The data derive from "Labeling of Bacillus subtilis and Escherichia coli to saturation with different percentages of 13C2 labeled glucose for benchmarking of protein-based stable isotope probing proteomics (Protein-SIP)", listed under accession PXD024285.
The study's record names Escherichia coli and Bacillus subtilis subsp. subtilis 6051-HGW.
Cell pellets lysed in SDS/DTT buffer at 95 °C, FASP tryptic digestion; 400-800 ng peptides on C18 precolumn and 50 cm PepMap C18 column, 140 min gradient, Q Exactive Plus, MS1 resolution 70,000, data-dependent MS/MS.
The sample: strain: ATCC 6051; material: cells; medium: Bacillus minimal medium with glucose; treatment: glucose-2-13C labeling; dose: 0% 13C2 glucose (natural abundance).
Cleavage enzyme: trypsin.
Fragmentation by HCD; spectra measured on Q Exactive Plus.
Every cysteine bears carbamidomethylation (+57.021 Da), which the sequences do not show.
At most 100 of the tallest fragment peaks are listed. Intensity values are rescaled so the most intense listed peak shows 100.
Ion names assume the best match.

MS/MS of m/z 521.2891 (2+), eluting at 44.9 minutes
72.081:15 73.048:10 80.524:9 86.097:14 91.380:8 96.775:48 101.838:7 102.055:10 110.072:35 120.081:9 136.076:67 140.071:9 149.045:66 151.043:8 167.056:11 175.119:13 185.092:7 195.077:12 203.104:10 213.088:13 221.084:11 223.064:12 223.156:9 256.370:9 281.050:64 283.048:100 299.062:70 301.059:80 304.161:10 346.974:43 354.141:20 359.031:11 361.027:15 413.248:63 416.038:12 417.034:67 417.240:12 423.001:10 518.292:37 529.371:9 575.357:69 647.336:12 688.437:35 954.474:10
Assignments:
y(5)+ 575.357
y(7)++ 413.248
y(6)+ 688.437
imm. H 110.072
b(3)+ 354.141
imm. V 72.081
imm. L/I 86.097
y(1)+ 175.119
Call: TDHISTVLR
Probability: 98%
Mods: none | Elemental formula: C44H76N14O15 | Calculated mass: 1040.5615 Da | Precursor mass error: +2.1 ppm | Intensity explained: 23% | Protein match: Putative HMP/thiamine-binding protein YkoF (ykoF, O34911) | Location: 44-52 | Protein's organism: Bacillus subtilis